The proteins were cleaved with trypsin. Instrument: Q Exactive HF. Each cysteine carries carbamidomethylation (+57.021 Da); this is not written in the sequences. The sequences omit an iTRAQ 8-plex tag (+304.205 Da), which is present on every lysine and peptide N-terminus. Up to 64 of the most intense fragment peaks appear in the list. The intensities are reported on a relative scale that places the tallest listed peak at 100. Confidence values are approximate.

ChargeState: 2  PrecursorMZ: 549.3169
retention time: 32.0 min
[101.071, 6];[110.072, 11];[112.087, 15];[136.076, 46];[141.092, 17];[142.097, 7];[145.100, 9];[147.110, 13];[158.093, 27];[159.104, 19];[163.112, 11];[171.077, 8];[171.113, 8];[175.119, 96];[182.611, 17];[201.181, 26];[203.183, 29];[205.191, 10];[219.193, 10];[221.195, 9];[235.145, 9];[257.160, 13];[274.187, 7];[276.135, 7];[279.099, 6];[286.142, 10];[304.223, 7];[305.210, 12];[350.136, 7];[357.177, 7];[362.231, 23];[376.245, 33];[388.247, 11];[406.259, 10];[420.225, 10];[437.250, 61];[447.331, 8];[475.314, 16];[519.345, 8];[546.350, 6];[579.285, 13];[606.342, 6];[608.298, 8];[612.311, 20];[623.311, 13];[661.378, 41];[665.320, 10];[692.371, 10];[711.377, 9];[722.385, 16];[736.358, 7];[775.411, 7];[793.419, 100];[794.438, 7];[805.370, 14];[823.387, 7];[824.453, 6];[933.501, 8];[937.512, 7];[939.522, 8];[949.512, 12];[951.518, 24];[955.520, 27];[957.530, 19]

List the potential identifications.
AVADYVR (very high)

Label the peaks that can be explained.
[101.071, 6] ?;[110.072, 11] ?;[112.087, 15] immonium R-NH3;[136.076, 46] immonium Y;[141.092, 17] ?;[142.097, 7] ?;[145.100, 9] ?;[147.110, 13] ?;[158.093, 27] y(1)-NH3;[159.104, 19] ?;[163.112, 11] ?;[171.077, 8] ?;[171.113, 8] ?;[175.119, 96] y(1);[182.611, 17] ?;[201.181, 26] ?;[203.183, 29] ?;[205.191, 10] ?;[219.193, 10] ?;[221.195, 9] ?;[235.145, 9] ?;[257.160, 13] y(2)-NH3;[274.187, 7] y(2);[276.135, 7] ?;[279.099, 6] ?;[286.142, 10] ?;[304.223, 7] ?;[305.210, 12] intact tag;[350.136, 7] int. ADY;[357.177, 7] ?;[362.231, 23] ?;[376.245, 33] b(1);[388.247, 11] ?;[406.259, 10] ?;[420.225, 10] y(3)-NH3;[437.250, 61] y(3);[447.331, 8] a(2);[475.314, 16] b(2);[519.345, 8] ?;[546.350, 6] b(3);[579.285, 13] ?;[606.342, 6] ?;[608.298, 8] ?;[612.311, 20] ?;[623.311, 13] y(5);[661.378, 41] b(4);[665.320, 10] ?;[692.371, 10] ?;[711.377, 9] ?;[722.385, 16] y(6);[736.358, 7] ?;[775.411, 7] ?;[793.419, 100] ?;[794.438, 7] ?;[805.370, 14] ?;[823.387, 7] ?;[824.453, 6] b(5);[933.501, 8] ?;[937.512, 7] ?;[939.522, 8] ?;[949.512, 12] ?;[951.518, 24] ?;[955.520, 27] ?;[957.530, 19] ?

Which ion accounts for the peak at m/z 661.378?
The peak at m/z 661.378 is b(4): the first 4 residues (AVAD), charge 1+.

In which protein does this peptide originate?
Family with sequence similarity 120 member A (FAM120A, A0A452DWI5), residues 468 to 474 (other genes whose proteins hold it: 3).

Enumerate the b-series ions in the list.
b1, b2, b3, b4 and b5.